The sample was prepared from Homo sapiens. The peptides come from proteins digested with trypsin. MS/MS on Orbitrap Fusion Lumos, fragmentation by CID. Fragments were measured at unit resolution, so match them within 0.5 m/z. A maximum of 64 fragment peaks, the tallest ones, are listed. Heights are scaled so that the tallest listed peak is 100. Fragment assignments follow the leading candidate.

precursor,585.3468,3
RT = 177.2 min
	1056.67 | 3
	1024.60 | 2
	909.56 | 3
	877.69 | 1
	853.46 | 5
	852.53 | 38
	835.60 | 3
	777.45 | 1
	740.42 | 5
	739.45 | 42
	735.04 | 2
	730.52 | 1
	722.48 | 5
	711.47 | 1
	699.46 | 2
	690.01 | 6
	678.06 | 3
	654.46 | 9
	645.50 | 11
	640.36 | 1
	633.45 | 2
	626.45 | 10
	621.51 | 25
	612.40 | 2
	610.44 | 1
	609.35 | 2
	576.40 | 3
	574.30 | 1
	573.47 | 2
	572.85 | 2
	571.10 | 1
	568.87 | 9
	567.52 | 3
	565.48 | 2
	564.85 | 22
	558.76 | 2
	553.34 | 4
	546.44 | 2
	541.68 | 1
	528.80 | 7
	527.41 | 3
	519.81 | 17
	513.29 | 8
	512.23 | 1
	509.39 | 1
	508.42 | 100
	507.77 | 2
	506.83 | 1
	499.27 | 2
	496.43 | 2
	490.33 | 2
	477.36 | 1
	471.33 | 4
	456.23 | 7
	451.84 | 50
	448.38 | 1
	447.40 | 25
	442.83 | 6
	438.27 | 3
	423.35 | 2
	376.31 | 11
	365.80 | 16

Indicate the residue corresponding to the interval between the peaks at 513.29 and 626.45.
The step is 113.16; leucine or isoleucine (L/I) has residue mass 113.08 and matches it.

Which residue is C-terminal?
Lysine, written K.

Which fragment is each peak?
y1 +K(+229.16) 376.31, y2 +A 447.40, y3 +V 546.44, y4 +S 633.45, y5 2+ +P 365.80, y6 2+ +D 423.35, y7 2+ +G 451.84, y8 2+ +I 508.42, y9 2+ +L 564.85, y10 2+ +L 621.51, y11 2+ +I 678.06, b5 513.29, b6 +L 626.45, b7 +L 739.45, b8 +I 852.53, b9 +G 909.56, b10 +D 1024.60, b13 2+ +PSV 654.46, b14 2+ +A 690.01, y7-H2O 2+ 442.83, b6-NH3 609.35, b7-NH3 722.48, b13-H2O 2+ 645.50, y2 13C 448.38, b6-NH3 13C 610.44, b7 13C 740.42, b8 13C 853.46

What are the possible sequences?
GDINILLIGDPSVAK(+229.16), 0.99

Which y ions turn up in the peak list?
y1, y2, y3, y4, y5, y6, y7, y8, y9, y10 and y11.

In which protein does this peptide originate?
DNA replication licensing factor MCM3 (MCM3, P25205), residues 337 to 351.